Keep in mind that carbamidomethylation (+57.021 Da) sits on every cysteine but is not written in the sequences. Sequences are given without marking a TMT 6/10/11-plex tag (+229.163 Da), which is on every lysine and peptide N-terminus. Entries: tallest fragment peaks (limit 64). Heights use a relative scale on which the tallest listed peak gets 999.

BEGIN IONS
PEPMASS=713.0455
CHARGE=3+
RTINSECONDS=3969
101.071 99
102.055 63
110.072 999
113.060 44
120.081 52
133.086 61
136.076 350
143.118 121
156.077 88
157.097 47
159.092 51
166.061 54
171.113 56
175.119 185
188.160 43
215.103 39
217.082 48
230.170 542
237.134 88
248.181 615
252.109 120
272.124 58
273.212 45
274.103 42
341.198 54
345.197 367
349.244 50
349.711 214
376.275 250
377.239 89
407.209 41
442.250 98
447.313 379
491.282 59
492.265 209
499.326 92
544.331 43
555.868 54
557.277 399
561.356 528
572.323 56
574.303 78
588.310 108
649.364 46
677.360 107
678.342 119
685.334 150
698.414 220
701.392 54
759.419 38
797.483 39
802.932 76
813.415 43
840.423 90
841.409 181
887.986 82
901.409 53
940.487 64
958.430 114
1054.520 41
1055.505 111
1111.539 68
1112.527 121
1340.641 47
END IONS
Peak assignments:
- 376.275: y1 +K
- 447.313: y2 +A
- 561.356: y3 +N
- 698.414: y4 +H
- 349.711: y4^2+
- 797.483: y5 +V
- 377.239: b1 +F
- 492.265: b2 +N(deam)
- 678.342: b3 +W
- 841.409: b4 +Y
- 1055.505: b6 +VD
- 1112.527: b7 +G
- 1340.641: b9 +VE
- 544.331: y3-NH3
- 341.198: y4-NH3^2+
- 349.244: a1
- 813.415: a4
- 157.097: internal GV
- 215.103: internal VD
- 237.134: internal VH
- 252.109: internal HN
- 272.124: internal VDG
- 102.055: immonium E
- 110.072: immonium H
- 120.081: immonium F
- 136.076: immonium Y
- 159.092: immonium W
- 230.170: tag ion
Top candidate: FN(deam)WYVDGVEVHNAK, 0.95
Error: +4.7 ppm
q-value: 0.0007
Neutral mass: 2136.115 Da
Stretches of unproven order: V5-D6, V8-E9

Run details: Sample from Homo sapiens. Experimental condition: run type: fraction series; material: corneal stroma tissue (surgical lenticule); clinical group: myopia; tmt channels: low myopia (3 pools) and high myopia (3 pools); fraction: fraction 11. The digesting enzyme was trypsin. The peptide ions were fragmented by HCD; the mass spectrometer was Q Exactive.